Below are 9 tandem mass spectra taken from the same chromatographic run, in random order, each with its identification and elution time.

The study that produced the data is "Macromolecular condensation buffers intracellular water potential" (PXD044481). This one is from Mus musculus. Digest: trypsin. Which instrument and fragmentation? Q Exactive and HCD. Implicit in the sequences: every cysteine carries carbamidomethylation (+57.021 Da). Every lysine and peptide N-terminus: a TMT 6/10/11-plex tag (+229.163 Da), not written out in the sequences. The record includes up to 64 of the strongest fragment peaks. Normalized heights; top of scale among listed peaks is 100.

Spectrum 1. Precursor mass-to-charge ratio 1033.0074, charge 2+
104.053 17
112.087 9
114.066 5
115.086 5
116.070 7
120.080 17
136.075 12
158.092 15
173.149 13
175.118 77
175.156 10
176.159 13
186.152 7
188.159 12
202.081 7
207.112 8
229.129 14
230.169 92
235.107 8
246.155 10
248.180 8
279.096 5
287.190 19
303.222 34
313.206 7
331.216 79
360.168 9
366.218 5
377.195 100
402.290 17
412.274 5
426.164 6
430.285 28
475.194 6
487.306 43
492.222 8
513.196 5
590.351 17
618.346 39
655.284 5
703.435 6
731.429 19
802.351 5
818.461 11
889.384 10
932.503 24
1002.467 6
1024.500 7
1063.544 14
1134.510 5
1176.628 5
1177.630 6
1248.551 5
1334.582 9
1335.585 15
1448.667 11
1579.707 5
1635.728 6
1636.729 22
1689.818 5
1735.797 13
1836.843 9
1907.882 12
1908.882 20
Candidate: TVGMLSNMISFYDMAR (0.99)
Matched peaks:
104.053  M immonium
112.087  R-NH3 immonium
120.080  F immonium
136.075  Y immonium
158.092  y1-NH3
175.118  y1
202.081  int SN
207.112  int SF-CO
229.129  y2-NH3
230.169  whole tag
235.107  int SF
246.155  y2
279.096  int YD
303.222  a1
331.216  b1
360.168  y3-NH3
377.195  y3
402.290  a2
412.274  b2-H2O
426.164  int FYD
430.285  b2
475.194  y4-NH3
487.306  b3
492.222  y4
513.196  int SFYD
590.351  a4
618.346  b4
655.284  y5
703.435  a5
731.429  b5
802.351  y6
818.461  b6
889.384  y7
932.503  b7
1002.467  y8
1024.500  p-NH3++
1063.544  b8
1176.628  b9
1177.630  b9 iso1
1334.582  y11
1635.728  y14
Elution time: 145.9 minutes

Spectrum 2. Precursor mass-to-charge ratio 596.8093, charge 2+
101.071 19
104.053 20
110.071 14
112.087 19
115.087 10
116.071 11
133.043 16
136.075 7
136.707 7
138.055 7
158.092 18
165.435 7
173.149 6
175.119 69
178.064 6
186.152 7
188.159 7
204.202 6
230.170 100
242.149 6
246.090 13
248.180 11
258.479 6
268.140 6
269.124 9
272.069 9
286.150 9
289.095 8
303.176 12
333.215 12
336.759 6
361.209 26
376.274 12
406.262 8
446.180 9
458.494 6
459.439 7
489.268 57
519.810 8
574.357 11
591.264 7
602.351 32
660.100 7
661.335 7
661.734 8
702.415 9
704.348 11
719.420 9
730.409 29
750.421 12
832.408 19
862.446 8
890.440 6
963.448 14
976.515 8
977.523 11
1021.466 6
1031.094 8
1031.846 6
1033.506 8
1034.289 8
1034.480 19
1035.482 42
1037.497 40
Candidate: MQLQCQR (0.99)
Matched peaks:
101.071  Q immonium
104.053  M immonium
112.087  R-NH3 immonium
133.043  C(cam) immonium
158.092  y1-NH3
175.119  y1
230.170  whole tag
286.150  y2-NH3
303.176  y2
333.215  a1
361.209  b1
446.180  y3-NH3
489.268  b2
574.357  a3
591.264  y4
602.351  b3
702.415  a4
704.348  y5
730.409  b4
832.408  y6
862.446  a5
890.440  b5
Elution time: 49.9 minutes

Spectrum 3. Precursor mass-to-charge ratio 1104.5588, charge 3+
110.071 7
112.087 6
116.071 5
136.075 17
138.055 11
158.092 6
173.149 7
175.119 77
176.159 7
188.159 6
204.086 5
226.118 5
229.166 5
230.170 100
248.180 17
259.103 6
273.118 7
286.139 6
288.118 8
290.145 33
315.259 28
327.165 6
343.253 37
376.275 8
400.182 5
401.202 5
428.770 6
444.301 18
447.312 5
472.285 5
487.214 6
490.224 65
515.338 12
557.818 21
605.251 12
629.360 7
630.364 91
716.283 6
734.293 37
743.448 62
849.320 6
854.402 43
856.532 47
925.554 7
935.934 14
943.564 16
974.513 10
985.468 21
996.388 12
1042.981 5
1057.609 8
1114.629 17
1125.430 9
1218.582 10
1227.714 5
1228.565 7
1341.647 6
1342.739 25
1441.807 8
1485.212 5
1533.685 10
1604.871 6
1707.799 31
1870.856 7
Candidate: ITADLLSNGIDVYPQKEFDEDAEDR (0.99)
Matched peaks:
112.087  R-NH3 immonium
136.075  Y immonium
158.092  y1-NH3
175.119  y1
226.118  int PQ
230.170  whole tag
259.103  int SNG
273.118  y2-NH3
286.139  int GID
288.118  int TAD
290.145  y2
315.259  a1
343.253  b1
400.182  int NGID
401.202  int TADL
444.301  b2
490.224  y4
515.338  b3
605.251  y5
630.364  b4
716.283  y6-H2O
734.293  y6
743.448  b5
849.320  y7
854.402  y12++
856.532  b6
925.554  b7-H2O
935.934  y13++
943.564  b7
974.513  int PQKEFD
985.468  y14++
996.388  y8
1042.981  y15++
1057.609  b8
1114.629  b9
1125.430  y9
1227.714  b10
1228.565  y19++
1341.647  y21++
1342.739  b11
1441.807  b12
1485.212  y24++
1604.871  b13
1707.799  y12
1870.856  y13
Elution time: 140.7 minutes

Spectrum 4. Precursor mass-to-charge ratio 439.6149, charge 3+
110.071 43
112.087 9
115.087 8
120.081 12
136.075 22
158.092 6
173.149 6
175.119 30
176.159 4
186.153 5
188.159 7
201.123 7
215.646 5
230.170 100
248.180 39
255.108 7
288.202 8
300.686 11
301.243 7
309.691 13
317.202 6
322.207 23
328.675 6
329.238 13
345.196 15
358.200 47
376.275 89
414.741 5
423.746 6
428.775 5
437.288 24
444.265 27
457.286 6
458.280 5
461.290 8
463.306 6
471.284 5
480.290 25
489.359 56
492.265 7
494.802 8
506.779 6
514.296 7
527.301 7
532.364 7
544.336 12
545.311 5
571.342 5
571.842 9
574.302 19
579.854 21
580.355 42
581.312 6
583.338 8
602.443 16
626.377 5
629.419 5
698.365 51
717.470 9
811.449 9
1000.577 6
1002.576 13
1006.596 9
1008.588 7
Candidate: VDRDILK (0.99)
Matched peaks:
112.087  R-NH3 immonium
230.170  whole tag
300.686  b3++
301.243  a1
329.238  b1
358.200  b4++
376.275  y1
414.741  b5++
428.775  y5-NH3++
437.288  y5++
444.265  b2
471.284  b6++
489.359  y2
494.802  y6++
583.338  b3-NH3
602.443  y3
698.365  b4-NH3
717.470  y4
811.449  b5-NH3
Elution time: 75.8 minutes

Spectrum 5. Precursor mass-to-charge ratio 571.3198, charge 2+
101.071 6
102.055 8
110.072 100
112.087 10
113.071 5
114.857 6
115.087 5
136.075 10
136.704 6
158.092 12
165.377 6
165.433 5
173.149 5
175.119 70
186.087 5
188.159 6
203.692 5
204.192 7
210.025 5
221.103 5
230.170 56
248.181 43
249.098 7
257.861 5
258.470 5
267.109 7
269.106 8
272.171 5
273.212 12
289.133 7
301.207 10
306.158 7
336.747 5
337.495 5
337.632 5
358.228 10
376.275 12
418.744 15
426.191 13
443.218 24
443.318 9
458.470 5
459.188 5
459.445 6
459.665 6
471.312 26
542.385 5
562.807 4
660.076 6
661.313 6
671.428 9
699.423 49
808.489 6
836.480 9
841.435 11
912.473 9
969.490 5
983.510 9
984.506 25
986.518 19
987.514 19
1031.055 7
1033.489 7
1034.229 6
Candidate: AGLVEHMR (0.99)
Matched peaks:
102.055  E immonium
110.072  H immonium
112.087  R-NH3 immonium
158.092  y1-NH3
175.119  y1
230.170  whole tag
249.098  int EH-H2O
267.109  int EH
269.106  int HM
273.212  a1
289.133  y2-NH3
301.207  b1
306.158  y2
358.228  b2
418.744  b6++
426.191  y3-NH3
443.218  y3
443.318  a3
471.312  b3
562.807  p-NH3++
671.428  a5
699.423  b5
808.489  a6
836.480  b6
841.435  y7
Elution time: 58.9 minutes

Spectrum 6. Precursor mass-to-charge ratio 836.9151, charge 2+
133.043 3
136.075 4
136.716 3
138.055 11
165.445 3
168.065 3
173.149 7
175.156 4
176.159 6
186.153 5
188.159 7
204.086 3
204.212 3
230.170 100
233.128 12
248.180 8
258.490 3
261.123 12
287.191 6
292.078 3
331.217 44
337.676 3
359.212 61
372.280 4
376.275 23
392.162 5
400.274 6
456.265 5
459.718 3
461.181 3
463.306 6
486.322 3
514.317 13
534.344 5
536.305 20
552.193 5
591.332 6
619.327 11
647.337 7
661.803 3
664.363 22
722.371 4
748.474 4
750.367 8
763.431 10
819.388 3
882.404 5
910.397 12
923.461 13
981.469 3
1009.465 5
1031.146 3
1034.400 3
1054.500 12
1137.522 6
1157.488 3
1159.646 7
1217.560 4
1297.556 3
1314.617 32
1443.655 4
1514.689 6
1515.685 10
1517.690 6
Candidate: EPYMCVQCK (0.99)
Matched peaks:
133.043  C(cam) immonium
136.075  Y immonium
230.170  whole tag
233.128  int PY-CO
261.123  int PY
292.078  int MC
331.217  a1
359.212  b1
376.275  y1
392.162  int PYM
456.265  b2
536.305  y2
552.193  int PYMC
591.332  a3
619.327  b3
647.337  y3-NH3
664.363  y3
722.371  a4
750.367  b4
763.431  y4
882.404  a5
910.397  b5
923.461  y5
981.469  a6
1009.465  b6
1054.500  y6
1137.522  b7
1217.560  y7
1297.556  b8
1314.617  y8
Elution time: 79.1 minutes

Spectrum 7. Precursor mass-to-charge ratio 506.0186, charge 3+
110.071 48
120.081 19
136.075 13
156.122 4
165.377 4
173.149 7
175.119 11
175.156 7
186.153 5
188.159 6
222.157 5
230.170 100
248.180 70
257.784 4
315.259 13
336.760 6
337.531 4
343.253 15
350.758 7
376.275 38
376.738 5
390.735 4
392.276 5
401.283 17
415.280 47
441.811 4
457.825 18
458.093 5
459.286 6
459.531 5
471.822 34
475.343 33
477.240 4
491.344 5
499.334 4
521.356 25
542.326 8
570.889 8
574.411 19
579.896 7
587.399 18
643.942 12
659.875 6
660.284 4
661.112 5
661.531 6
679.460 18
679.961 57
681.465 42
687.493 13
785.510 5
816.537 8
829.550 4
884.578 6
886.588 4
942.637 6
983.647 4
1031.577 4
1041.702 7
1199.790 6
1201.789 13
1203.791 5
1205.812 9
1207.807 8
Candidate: IKELVVK (0.99)
Matched peaks:
230.170  whole tag
315.259  a1
343.253  b1
350.758  b2++
376.275  y1
415.280  b3++
471.822  b4++
475.343  y2
521.356  b5++
570.889  b6++
574.411  y3
587.399  y6++
687.493  y4
816.537  y5
829.550  b3
942.637  b4
1041.702  b5
Elution time: 103.9 minutes

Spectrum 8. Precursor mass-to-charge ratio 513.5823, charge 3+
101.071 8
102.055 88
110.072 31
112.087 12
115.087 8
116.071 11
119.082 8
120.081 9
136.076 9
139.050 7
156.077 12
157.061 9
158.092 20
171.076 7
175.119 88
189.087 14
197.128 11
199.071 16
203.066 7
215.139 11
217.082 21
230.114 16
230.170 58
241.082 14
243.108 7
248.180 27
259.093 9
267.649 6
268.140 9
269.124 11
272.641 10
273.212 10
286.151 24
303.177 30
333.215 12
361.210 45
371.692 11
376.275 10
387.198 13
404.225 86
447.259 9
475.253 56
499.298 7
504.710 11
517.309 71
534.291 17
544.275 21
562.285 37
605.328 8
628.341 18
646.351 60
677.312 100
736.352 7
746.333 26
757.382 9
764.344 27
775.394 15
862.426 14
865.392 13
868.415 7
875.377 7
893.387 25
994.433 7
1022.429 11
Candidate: MNSDSEELTQR (0.99)
Matched peaks:
101.071  Q immonium
102.055  E immonium
112.087  R-NH3 immonium
158.092  y1-NH3
175.119  y1
189.087  int SE-CO
197.128  int LT-H2O
199.071  int SE-H2O
203.066  int SD
215.139  int LT
217.082  int SE
230.114  int TQ
230.170  whole tag
241.082  int EE-H2O
259.093  int EE
286.151  y2-NH3
303.177  y2
333.215  a1
361.210  b1
387.198  y3-NH3
404.225  y3
447.259  a2
475.253  b2
499.298  y4-H2O
517.309  y4
534.291  a3
544.275  b3-H2O
562.285  b3
628.341  y5-H2O
646.351  y5
677.312  b4
736.352  a5
746.333  b5-H2O
757.382  y6-H2O
764.344  b5
775.394  y6
862.426  y7
865.392  a6
875.377  b6-H2O
893.387  b6
994.433  a7
1022.429  b7
Elution time: 53.1 minutes

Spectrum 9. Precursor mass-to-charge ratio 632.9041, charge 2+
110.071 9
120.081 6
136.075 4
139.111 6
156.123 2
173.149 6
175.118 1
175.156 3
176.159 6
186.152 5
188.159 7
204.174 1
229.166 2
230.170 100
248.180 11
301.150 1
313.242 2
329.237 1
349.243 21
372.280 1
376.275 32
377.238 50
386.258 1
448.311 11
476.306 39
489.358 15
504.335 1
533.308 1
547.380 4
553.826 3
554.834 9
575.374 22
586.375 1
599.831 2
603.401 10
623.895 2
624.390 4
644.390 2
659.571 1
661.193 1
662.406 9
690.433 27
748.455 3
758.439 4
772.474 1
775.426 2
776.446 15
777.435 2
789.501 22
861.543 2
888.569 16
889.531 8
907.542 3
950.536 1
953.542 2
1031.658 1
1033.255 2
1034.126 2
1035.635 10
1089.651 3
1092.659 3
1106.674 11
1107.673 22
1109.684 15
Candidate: FVVSNLK (0.99)
Matched peaks:
120.081  F immonium
230.170  whole tag
301.150  int VSN
349.243  a1
376.275  y1
377.238  b1
448.311  a2
476.306  b2
489.358  y2
547.380  a3
575.374  b3
586.375  y3-NH3
603.401  y3
623.895  p-H2O++
624.390  p-NH3++
644.390  b4-H2O
662.406  b4
690.433  y4
748.455  a5
758.439  b5-H2O
772.474  y5-NH3
776.446  b5
789.501  y5
861.543  a6
888.569  y6
889.531  b6
Elution time: 106.9 minutes